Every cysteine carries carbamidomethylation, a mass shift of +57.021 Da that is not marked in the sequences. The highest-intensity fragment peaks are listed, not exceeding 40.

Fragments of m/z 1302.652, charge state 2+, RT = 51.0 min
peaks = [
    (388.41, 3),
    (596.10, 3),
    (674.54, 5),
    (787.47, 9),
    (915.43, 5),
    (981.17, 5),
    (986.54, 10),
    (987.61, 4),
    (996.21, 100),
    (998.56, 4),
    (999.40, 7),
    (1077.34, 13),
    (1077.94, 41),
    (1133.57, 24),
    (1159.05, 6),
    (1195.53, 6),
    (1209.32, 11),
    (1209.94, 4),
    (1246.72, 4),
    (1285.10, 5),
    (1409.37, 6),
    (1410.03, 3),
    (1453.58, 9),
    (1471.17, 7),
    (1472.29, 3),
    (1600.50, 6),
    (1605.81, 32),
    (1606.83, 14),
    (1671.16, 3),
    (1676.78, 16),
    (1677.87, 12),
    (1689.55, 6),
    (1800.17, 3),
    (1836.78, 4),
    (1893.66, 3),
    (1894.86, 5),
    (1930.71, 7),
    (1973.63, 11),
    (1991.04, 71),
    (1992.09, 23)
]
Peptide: SVTYYPGCAPVYIFAQLNGDLQK - near certain
Modifications: only the fixed ones | Monoisotopic mass: 2603.2730 Da | Intensity explained: 84%
Annotated peaks:
m/z 388.41: y3
m/z 596.10: b5-18
m/z 674.54: y6
m/z 787.47: y7
m/z 915.43: y8
m/z 986.54: y9
m/z 987.61: y9 M+1
m/z 996.21: y18^2+
m/z 999.40: b9
m/z 1077.94: y19^2+
m/z 1133.57: y10
m/z 1159.05: y20^2+
m/z 1195.53: b11
m/z 1209.32: y21^2+
m/z 1246.72: y11
m/z 1453.58: b13-18
m/z 1605.81: y14
m/z 1606.83: y14 M+1
m/z 1676.78: y15
m/z 1677.87: y15 M+1
m/z 1689.55: b15
m/z 1836.78: y16
m/z 1930.71: b17
m/z 1991.04: y18
m/z 1992.09: y18 M+1

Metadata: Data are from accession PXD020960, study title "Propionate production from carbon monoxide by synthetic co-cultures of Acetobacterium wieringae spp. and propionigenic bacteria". The study covers Acetobacterium wieringae and Anaerotignum neopropionicum DSM 3847. Sample conditions: strain: Acetobacterium wieringae strain JM + Anaerotignum neopropionicum DSM 3847; material: cell pellet; treatment: carbon monoxide with 20 mM acetate; medium: basal medium with 1 mM formate, 0.1 g/L yeast extract, 20 mM acetate, CO/N2/CO2 (50:30:20) headspace; time: day 4; extract: SDS lysate, in-gel trypsin digest; fraction: gel slice 2. Protein digestion was performed with trypsin. For these measurements the instrument was LTQ Orbitrap and fragmentation was done by CID. Fragment m/z values are accurate only to about 0.5.